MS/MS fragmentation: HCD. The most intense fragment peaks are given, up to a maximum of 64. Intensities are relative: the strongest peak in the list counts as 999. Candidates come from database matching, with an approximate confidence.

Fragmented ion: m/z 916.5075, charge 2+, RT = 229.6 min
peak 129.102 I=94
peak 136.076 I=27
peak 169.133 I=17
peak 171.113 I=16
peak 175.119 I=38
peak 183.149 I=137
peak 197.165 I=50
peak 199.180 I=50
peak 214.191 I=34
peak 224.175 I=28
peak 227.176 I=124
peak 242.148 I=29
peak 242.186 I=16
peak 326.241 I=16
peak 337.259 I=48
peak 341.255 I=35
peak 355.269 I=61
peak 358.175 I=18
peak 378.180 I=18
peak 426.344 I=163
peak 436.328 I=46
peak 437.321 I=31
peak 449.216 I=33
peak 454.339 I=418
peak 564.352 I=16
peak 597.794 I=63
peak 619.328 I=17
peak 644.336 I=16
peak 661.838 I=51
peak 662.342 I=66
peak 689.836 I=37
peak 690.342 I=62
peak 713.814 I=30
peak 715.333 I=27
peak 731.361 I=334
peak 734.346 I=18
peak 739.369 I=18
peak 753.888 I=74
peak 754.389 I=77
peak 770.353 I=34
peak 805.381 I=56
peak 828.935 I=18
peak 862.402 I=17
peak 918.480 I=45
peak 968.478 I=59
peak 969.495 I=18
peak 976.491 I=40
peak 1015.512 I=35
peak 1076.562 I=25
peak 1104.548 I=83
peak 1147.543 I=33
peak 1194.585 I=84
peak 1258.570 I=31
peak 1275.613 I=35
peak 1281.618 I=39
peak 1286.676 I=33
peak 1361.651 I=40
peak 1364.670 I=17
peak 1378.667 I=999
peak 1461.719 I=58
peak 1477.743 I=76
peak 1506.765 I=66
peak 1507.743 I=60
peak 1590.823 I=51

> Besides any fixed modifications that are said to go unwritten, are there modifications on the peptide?
Negative.

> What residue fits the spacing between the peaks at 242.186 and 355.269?
Between the peaks lies a gap of 113.083, matching leucine or isoleucine (L/I), for which the residue mass is 113.084.

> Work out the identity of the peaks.
mz,ion
1378.667,y12
454.339,b4
426.344,a4
227.176,int. LL
1194.585,y10
1477.743,y13
597.794,y10++
690.342,y12++ iso1
355.269,b3
968.478,y8
1590.823,y14
199.180,int. LL-CO
337.259,b3-H2O
436.328,b4-H2O
1361.651,y12-NH3
1281.618,y11
175.119,y1
689.836,y12++
214.191,a2
224.175,b2-H2O
136.076,imm(Y)
739.369,y13++
564.352,y4
326.241,int. LLV
242.186,b2

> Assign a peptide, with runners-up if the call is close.
1. KLLVPSPEGMSEIYLR [0.99]

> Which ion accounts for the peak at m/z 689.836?
Ion: y12++. m/z: 689.836. Corresponds to the last 12 residues (PSPEGMSEIYLR), charge 2+.